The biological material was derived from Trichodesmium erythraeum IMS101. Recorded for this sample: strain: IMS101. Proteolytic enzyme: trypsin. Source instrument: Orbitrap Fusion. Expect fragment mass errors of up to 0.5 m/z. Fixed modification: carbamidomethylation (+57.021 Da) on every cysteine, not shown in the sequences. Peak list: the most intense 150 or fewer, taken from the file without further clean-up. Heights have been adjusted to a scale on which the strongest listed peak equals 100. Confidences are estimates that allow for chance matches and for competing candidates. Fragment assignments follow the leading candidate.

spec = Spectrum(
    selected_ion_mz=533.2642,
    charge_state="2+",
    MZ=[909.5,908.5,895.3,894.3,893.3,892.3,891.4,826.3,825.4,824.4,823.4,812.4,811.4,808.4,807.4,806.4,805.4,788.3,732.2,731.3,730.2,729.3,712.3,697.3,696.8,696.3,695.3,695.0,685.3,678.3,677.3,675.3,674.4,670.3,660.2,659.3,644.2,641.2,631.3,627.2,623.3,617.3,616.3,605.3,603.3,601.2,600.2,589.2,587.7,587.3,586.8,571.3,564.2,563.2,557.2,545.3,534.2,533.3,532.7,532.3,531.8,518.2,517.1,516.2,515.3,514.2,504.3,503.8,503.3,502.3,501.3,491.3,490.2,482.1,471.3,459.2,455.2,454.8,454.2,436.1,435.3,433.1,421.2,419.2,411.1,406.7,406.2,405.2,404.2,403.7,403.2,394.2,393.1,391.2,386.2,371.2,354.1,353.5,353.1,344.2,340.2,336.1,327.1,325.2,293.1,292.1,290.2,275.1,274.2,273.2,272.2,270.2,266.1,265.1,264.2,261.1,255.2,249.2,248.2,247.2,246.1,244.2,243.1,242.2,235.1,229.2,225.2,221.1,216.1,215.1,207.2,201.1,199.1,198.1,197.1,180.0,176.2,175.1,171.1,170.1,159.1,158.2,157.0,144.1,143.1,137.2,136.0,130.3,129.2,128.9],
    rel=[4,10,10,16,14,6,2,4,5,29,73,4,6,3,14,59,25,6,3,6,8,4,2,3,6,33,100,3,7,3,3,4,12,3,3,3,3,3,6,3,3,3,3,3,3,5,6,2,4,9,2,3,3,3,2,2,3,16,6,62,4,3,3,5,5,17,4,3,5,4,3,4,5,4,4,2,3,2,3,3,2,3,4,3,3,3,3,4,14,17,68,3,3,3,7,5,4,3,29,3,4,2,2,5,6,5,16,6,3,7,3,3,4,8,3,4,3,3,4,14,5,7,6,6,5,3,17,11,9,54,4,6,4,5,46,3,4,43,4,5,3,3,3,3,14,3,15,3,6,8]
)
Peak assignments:
175.1	y1 +R
290.2	y2 +D
403.2	y3 +L
695.3	y5 +YE
823.4	y6 +Q
243.1	b2 +EI
371.2	b3 +Q
891.4	b7
514.2	y4-H2O
677.3	y5-H2O
805.4	y6-H2O
806.4	y6-NH3
225.2	b2-H2O
353.1	b3-H2O
516.2	b4-H2O
215.1	a2
136.0	immonium Y
696.3	y5 13C
807.4	y6-NH3 13C
824.4	y6 13C
Proposed peptide: EIQYELDR
Match probability: 99%
Mods: none
Formula: C46H72N12O17
Monoisotopic mass: 1064.5138 Da
Precursor mass error: +0.0 ppm
Bonds covered: 5 of 7
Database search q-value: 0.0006
Protein's organism: Trichodesmium erythraeum
Neutral mass: 1064.514 Da
Order not shown by the fragments: E1-I2, Y4-E5